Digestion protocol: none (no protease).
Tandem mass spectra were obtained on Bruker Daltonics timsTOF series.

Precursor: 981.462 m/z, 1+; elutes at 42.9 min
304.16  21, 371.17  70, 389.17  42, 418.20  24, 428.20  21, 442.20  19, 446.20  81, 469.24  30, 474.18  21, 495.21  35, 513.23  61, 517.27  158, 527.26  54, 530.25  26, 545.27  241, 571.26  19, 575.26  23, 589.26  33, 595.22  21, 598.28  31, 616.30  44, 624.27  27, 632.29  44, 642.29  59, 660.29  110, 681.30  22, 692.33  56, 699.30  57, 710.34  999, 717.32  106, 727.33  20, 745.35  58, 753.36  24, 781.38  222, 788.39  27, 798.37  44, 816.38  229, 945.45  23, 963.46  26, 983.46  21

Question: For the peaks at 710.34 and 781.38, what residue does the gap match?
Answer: Observed difference: 71.04. Matching residue: alanine (A). Residue mass: 71.04.

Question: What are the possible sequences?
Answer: EAAPGSFGVF
Probability correct: 0.99

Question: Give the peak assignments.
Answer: 304.16 is y3-18 | 389.17 is internal-PGSF | 446.20 is internal-PGSFG | 469.24 is y4 | 495.21 is b6-18 | 513.23 is b6 | 545.27 is internal-PGSFGV | 632.29 is a7 | 642.29 is b7-18 | 660.29 is b7 | 692.33 is y7-18 | 699.30 is b8-18 | 710.34 is y7 | 717.32 is b8 | 781.38 is y8 | 788.39 is a9 | 798.37 is b9-18 | 816.38 is b9 | 963.46 is p-18

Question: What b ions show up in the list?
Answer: b6, b7, b8 and b9.